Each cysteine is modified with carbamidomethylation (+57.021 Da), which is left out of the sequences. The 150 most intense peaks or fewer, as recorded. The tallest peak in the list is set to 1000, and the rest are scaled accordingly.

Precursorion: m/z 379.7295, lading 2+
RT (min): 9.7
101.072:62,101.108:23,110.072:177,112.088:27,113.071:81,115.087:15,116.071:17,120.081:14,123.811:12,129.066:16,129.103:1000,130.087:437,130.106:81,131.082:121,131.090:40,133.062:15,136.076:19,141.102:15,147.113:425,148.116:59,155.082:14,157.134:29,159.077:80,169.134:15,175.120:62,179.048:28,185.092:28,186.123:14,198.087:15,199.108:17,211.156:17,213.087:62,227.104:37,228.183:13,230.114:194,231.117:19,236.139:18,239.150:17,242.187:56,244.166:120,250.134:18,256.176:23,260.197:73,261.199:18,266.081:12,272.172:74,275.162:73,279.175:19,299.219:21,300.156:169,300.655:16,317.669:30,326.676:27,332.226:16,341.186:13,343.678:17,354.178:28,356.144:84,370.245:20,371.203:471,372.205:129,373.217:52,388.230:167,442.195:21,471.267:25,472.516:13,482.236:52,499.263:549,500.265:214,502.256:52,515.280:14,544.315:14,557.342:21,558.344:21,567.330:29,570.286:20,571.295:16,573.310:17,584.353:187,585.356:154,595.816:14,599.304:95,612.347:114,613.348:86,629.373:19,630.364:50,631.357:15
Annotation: y1 +K 147.113 | y2 +I 260.197 | y7 630.364 | b2 +KG 186.123 | b4 +AN 371.203 | b6 +AG 499.263 | b6^2 250.134 | b7 +I 612.347 | y1-H2O 129.103 | y1-NH3 130.087 | y2-H2O 242.187 | y4-H2O 370.245 | b3-H2O 239.150 | b4-NH3 354.178 | b6-NH3 482.236 | a1 101.108 | a6 471.267 | a7 584.353 | y1-H2O iso1 130.106 | y1-NH3 iso1 131.090 | y1 iso1 148.116 | y2 iso1 261.199 | b4 iso1 372.205 | b6 iso1 500.265 | b7 iso1 613.348
Assignment: KGANAGIK (95%)
Mods: none | Calculated monoisotopic mass: 757.4446 Da | Mass error: -0.3 ppm | Intensity explained: 61% | Backbone bonds with an ion: 5 of 7 | Observed mass: 757.444 Da

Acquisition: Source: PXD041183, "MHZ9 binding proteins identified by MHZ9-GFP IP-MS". Sampled organism(s): Oryza sativa. Conditions of this sample: material: etiolated seedlings; treatment: ethylene; dose: 10 μL/L; time: 8 h ethylene, 2-day-old seedlings; extract: GFP-Trap immunoprecipitation. Protein digestion was performed with trypsin. What were the spectra measured on? Q Exactive.